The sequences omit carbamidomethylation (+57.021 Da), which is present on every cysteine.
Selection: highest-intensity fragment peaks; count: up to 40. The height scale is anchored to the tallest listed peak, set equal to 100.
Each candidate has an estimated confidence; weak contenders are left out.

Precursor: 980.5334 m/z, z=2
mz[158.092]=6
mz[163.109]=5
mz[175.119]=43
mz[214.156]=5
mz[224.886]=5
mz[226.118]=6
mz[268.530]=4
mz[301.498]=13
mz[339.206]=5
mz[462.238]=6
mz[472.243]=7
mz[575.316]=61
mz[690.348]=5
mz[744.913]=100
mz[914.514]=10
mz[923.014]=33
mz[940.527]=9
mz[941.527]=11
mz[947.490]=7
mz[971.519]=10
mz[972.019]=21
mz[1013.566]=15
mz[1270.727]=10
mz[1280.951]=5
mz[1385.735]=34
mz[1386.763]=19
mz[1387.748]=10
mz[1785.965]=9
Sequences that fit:
- DKLDGYVRPLLDISAER: 90%
Formula: C86H142N24O28; Theoretical neutral mass: 1959.0425 Da; Bonds covered: 7 of 16; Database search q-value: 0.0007; Order not shown by the fragments: K2-D4, G5-R8, P9-L11, S14-E16
Annotation:
744.913: y13^2
575.316: y5
175.119: y1
1385.735: b12
923.014: y16^2
972.019: precursor-NH3^2
1013.566: y9
914.514: y16-NH3^2
1270.727: b11
971.519: precursor-H2O^2
1785.965: b16
947.490: b8
472.243: b4
226.118: b2-H2O
462.238: y4
158.092: y1-NH3
690.348: y6
339.206: b3-H2O

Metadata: organism=Streptomyces peucetius subsp. caesius. Proteolysis: trypsin. Instrument: Q Exactive HF, HCD.